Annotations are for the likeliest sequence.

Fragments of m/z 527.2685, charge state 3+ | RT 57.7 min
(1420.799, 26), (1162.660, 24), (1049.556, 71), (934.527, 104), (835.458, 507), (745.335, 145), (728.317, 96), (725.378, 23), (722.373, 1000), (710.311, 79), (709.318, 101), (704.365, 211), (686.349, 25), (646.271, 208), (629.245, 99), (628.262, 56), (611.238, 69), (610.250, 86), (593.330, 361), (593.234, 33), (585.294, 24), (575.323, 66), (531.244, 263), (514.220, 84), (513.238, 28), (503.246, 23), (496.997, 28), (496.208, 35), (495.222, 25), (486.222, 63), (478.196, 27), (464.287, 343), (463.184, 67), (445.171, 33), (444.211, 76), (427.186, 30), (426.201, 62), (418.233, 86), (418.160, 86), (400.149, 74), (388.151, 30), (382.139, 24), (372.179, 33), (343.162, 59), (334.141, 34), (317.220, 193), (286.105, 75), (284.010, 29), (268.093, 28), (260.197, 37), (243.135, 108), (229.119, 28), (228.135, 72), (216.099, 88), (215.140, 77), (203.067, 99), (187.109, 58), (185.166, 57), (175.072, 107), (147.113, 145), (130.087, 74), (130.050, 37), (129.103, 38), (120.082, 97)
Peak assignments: [(147.11, "y1"), (260.20, "y2"), (317.22, "y3"), (464.29, "y4"), (593.33, "y5"), (722.37, "y6"), (835.46, "y7"), (418.23, "y7++"), (934.53, "y8"), (1049.56, "y9"), (203.07, "b2"), (418.16, "b4"), (531.24, "b5"), (646.27, "b6"), (745.34, "b7"), (129.10, "y1-H2O"), (130.09, "y1-NH3"), (575.32, "y5-H2O"), (704.37, "y6-H2O"), (286.11, "b3-H2O"), (400.15, "b4-H2O"), (514.22, "b5-NH3"), (628.26, "b6-H2O"), (629.25, "b6-NH3"), (728.32, "b7-NH3"), (175.07, "a2"), (503.25, "a5"), (215.14, "int(LE-CO)"), (216.10, "int(TN)"), (228.14, "int(NL)"), (229.12, "int(LD)"), (243.14, "int(LE)"), (334.14, "int(EFG)"), (343.16, "int(NLD)"), (372.18, "int(LEE)"), (444.21, "int(TNLD)"), (463.18, "int(EEFG)"), (120.08, "Imm-F")]
Proposed peptide: DSTNLDVLEEFGIK 0.99
Modified residues: none
Calculated mass: 1578.7777 Da
Error: +3.8 ppm
Bonds covered: 11 of 13
Source protein: Dual specificity protein phosphatase 6 (DUSP6, Q16828)
Organism: Homo sapiens

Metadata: Species sampled: Homo sapiens. The sample was digested using trypsin. Ion dissociation was performed by HCD.